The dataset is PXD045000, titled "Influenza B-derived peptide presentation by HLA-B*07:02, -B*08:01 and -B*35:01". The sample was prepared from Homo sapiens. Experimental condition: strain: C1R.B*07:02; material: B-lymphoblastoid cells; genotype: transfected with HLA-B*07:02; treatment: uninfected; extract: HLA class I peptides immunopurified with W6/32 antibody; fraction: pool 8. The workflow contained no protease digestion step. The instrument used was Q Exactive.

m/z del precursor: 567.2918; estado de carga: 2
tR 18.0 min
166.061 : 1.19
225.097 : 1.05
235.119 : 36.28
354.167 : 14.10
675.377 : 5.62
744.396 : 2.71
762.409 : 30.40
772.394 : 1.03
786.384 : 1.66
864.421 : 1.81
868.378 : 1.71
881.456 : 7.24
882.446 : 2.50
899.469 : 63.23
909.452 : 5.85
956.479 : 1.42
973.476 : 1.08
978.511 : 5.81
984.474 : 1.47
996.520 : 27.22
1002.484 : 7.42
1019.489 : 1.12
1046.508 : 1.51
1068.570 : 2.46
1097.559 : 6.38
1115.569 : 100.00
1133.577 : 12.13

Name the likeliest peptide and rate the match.
  HPHSGSGRSVL: 99%

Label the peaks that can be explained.
- int HS, 225.097
- b2, 235.119
- b3-18, 354.167
- y7, 675.377
- y8-18, 744.396
- y8, 762.409
- y9-18, 881.456
- y9-17, 882.446
- y9, 899.469
- y10-18, 978.511
- b10-18, 984.474
- y10, 996.520
- b10, 1002.484
- precursor, 1133.577

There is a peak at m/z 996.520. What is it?
The peak at m/z 996.520 comes from y10, that is, the last 10 residues (PHSGSGRSVL), charge 1+.

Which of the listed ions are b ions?
b2 and b10.

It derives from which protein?
Sterol regulatory element-binding protein 2 (SREBF2, Q12772), residues 512 to 522.

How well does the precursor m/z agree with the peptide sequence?
Calculated m/z: 567.2942; error: -4.1 ppm.